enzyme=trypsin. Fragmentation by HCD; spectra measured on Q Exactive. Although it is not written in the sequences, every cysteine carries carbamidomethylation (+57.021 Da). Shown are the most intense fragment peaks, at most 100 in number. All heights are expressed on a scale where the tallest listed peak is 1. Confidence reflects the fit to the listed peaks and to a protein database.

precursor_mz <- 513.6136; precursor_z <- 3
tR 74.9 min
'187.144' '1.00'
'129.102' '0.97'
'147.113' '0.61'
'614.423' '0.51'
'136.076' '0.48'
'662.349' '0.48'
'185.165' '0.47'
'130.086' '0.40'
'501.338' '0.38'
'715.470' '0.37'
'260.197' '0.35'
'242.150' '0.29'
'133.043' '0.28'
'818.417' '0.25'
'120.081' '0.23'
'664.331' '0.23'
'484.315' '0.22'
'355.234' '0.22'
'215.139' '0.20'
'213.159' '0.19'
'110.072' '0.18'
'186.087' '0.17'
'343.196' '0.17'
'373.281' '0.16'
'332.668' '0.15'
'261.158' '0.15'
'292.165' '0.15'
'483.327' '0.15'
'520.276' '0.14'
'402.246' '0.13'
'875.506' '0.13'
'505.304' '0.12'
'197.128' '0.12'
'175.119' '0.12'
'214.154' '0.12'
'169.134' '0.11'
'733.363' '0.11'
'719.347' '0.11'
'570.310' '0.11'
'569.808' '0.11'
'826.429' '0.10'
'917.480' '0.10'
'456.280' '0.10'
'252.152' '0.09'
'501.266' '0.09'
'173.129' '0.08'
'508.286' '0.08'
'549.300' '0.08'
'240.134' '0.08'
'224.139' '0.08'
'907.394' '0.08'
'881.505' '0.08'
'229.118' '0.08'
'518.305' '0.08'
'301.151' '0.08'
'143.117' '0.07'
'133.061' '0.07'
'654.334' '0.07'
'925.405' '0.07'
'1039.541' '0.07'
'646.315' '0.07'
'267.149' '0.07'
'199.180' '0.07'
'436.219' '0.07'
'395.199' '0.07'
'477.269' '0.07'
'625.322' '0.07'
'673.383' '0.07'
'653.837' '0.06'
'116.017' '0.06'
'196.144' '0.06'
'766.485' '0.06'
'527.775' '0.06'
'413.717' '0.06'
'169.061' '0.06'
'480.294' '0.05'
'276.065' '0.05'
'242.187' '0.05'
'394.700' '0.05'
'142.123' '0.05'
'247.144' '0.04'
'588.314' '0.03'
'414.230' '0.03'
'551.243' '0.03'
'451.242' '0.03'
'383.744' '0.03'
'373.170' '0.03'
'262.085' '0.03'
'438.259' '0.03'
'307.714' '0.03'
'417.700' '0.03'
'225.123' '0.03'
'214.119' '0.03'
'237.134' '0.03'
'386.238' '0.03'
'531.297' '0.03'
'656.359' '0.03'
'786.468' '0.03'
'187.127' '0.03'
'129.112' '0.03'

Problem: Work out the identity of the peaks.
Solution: 129.10 y1-H2O | 130.09 y1-NH3 | 133.04 C(cam) immonium | 136.08 Y immonium | 147.11 y1 | 187.14 y3++ | 242.19 y2-H2O | 260.20 y2 | 292.17 b2 | 307.71 y5++ | 332.67 b6++ | 343.20 int(TIQ) | 355.23 int(IQI) | 373.17 int(GSID) | 373.28 y3 | 386.24 int(KGSI) | 436.22 b4 | 438.26 y7++ | 456.28 int(TIQI) | 483.33 y4-H2O | 484.32 y4-NH3 | 501.34 y4 | 531.30 b5-H2O | 549.30 b5 | 614.42 y5 | 646.32 b6-H2O | 664.33 b6 | 715.47 y6 | 875.51 y7 | 907.39 b8-H2O | 925.41 b8

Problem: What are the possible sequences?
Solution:
1. YKGSIDCTIQILK	almost certain, 99%

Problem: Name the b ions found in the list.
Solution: b2, b4, b5, b6 and b8.